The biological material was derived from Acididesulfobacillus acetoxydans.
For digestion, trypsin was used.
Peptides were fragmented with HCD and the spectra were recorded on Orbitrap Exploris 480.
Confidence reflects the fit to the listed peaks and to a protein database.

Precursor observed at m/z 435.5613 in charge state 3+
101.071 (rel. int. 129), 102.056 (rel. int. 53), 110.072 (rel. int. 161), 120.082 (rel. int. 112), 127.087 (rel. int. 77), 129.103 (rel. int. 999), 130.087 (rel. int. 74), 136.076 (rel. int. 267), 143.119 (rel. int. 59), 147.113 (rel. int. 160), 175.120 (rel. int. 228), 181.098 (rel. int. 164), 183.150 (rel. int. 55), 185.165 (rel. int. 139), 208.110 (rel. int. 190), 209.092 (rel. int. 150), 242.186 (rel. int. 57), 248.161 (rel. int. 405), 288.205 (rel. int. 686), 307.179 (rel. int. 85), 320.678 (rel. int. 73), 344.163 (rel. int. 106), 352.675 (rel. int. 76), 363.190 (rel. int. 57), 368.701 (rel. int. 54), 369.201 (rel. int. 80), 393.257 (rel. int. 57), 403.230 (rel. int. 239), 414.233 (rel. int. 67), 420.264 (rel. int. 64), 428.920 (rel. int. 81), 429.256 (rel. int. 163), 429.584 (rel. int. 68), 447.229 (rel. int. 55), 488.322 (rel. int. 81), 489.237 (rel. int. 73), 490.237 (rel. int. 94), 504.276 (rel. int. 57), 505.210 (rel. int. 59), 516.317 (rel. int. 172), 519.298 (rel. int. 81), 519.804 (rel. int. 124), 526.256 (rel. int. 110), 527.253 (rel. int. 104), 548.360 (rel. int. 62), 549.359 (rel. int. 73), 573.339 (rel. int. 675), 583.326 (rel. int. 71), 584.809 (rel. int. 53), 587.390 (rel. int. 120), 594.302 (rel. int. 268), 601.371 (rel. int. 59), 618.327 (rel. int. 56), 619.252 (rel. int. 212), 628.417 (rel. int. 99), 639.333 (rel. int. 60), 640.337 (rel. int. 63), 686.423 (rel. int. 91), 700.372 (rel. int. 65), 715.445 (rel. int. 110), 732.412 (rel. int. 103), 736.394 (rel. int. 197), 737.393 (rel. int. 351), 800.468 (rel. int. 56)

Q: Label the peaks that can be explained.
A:
288.205  y2
573.339  y5
403.230  y3
175.120  y1
619.252  b5
516.317  y4
686.423  y6
505.210  b4
800.468  y7

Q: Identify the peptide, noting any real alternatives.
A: {"M[Oxidation]NDKNIGLDLR": "almost certain, 99%"}

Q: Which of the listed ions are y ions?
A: y1, y2, y3, y4, y5, y6 and y7.